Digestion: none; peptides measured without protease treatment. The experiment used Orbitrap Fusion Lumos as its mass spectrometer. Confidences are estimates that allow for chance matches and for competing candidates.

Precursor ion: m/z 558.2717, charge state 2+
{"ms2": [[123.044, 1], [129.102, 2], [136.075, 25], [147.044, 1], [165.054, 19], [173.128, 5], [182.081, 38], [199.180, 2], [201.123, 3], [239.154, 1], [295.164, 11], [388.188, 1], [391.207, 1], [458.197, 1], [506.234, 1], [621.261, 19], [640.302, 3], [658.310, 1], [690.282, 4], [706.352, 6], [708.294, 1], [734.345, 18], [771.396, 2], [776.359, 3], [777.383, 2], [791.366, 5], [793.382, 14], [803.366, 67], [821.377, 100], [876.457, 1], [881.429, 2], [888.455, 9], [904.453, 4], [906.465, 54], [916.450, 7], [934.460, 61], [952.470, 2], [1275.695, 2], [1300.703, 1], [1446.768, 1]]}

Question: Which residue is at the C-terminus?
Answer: Tyrosine (Y)

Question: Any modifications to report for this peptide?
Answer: No.

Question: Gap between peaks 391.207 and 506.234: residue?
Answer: The gap is 115.027, which matches aspartate (D), residue mass 115.027.

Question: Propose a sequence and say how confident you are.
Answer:
* YARDDLSLY (firm, 99%)

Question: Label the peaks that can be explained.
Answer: 821.377 -> b7 | 803.366 -> b7-18 | 934.460 -> b8 | 906.465 -> a8 | 182.081 -> y1 | 136.075 -> imm(Y) | 621.261 -> b5 | 734.345 -> b6 | 793.382 -> a7 | 295.164 -> y2 | 916.450 -> b8-18 | 706.352 -> a6 | 173.128 -> int. LS-28 | 201.123 -> int. LS | 881.429 -> y7 | 952.470 -> y8 | 506.234 -> b4 | 458.197 -> int. ARDD | 391.207 -> b3

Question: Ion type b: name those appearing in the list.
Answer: b3, b4, b5, b6, b7 and b8.

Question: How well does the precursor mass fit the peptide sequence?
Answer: Error -0.6 ppm vs. calculated m/z 558.2720.